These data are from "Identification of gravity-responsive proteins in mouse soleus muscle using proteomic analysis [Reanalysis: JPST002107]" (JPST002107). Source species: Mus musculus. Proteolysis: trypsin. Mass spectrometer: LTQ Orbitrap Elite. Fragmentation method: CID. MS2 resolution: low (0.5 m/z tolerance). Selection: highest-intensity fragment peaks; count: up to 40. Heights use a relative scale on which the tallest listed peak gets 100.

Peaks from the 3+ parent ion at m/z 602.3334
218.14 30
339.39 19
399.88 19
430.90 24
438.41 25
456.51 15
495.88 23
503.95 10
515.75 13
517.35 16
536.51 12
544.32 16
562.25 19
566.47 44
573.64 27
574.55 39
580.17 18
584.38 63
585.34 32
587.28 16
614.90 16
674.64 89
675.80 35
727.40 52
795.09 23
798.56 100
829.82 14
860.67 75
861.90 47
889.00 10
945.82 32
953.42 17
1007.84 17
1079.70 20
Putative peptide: (+57.02)-LKAEEVAFWTELLAK 0.40; LK(+57.02)AEEVAFWTELLAK 0.15; LKAEE(+57.02)VAFWTELLAK 0.05; LKAE(+57.02)EVAFWTELLAK 0.05
Fragment ions for the leading candidate:
ion	m/z
b7	798.56
y6	674.64
y7	860.67
b6	727.40
b9(2+)	566.47
y6+i	675.80
b8	945.82
y2	218.14
y5	573.64
y7(2+)	430.90
b7(2+)	399.88
y8	1007.84